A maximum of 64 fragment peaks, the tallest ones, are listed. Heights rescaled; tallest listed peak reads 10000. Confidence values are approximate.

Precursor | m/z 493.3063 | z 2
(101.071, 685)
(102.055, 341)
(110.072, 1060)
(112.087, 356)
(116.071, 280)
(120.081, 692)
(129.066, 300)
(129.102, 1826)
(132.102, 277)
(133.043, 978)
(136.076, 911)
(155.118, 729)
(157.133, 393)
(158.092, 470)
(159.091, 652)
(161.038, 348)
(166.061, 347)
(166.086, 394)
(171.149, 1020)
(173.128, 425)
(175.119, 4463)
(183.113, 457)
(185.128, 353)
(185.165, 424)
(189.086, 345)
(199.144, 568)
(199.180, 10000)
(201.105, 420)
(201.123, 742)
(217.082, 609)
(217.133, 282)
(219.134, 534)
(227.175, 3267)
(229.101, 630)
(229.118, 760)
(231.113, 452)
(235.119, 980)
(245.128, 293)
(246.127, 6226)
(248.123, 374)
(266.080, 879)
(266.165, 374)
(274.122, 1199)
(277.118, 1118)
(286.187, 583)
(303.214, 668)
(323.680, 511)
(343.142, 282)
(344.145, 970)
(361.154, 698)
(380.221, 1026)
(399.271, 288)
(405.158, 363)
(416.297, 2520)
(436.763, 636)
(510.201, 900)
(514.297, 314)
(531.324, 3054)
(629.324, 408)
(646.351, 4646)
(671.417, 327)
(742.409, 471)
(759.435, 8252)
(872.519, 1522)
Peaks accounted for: {"y1 +R": 175.12, "y2 +K": 303.21, "y3 +L": 416.30, "y4 +D": 531.32, "y4++": 266.17, "y5 +D": 646.35, "y5++": 323.68, "y6 +L": 759.44, "y6++": 380.22, "y7 +L": 872.52, "y7++": 436.76, "b2 +LL": 227.18, "y1-NH3": 158.09, "y2-NH3": 286.19, "y3-NH3": 399.27, "y4-NH3": 514.30, "y5-NH3": 629.32, "y6-NH3": 742.41, "a2": 199.18, "internal LD-CO": 201.12, "internal LD": 229.12, "internal LDD": 344.15, "imm(R-NH3)": 112.09}
Putative IDs:
1) LLLDDLKR - confident, 99%
PTMs: none; Elemental formula: C44H80N12O13; Monoisotopic mass: 984.5968 Da; Backbone bonds with an ion: 7 of 7; Observed mass: 984.598 Da; Cleavage: one end was not made by the enzyme; Order not fixed by the main ion series: none

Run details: The sample is from Synechococcus elongatus PCC 7942 = FACHB-805. Sample conditions: strain: PCC 7942; material: isolated thylakoid membranes; genotype: wild type; medium: BG11; treatment: growth light (40 µmol photons m-2 s-1); time: 14 days. Enzyme: trypsin. These spectra were measured on Q Exactive.